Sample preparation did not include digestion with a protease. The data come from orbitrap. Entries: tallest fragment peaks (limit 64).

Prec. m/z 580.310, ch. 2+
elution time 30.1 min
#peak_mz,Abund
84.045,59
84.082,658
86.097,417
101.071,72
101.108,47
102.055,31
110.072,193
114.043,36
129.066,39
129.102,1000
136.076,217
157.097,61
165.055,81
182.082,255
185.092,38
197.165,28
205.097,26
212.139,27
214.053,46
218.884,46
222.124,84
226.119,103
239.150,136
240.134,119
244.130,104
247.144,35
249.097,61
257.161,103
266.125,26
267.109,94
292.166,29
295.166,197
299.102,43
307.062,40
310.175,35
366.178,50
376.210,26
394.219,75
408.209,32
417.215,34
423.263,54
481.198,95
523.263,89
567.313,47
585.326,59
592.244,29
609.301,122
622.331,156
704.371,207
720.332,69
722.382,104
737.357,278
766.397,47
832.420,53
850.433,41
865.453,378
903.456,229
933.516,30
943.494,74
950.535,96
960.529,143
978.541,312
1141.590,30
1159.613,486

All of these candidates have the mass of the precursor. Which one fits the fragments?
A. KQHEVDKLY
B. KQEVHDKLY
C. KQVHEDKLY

Option: A; peptide: KQHEVDKLY.

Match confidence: 0.99
Peak assignments:
  84.045 imm. E-H2O
  84.082 imm. K-NH3
  86.097 imm. L/I
  101.071 imm. Q
  101.108 a1+
  102.055 imm. E
  110.072 imm. H
  136.076 imm. Y
  182.082 y1+
  239.150 b2-H2O+
  240.134 b2-NH3+
  244.130 int. DK
  249.097 int. HE-H2O
  257.161 b2+
  266.125 int. QH
  267.109 int. HE
  295.166 y2+
  310.175 y5-H2O++
  366.178 int. HEV
  376.210 b3-H2O+
  394.219 b3+
  423.263 y3+
  523.263 b4+
  622.331 b5+
  720.332 b6-NH3+
  737.357 b6+
  766.397 y6+
  865.453 b7+
  903.456 y7+
  960.529 b8-H2O+
  978.541 b8+
  1159.613 parent+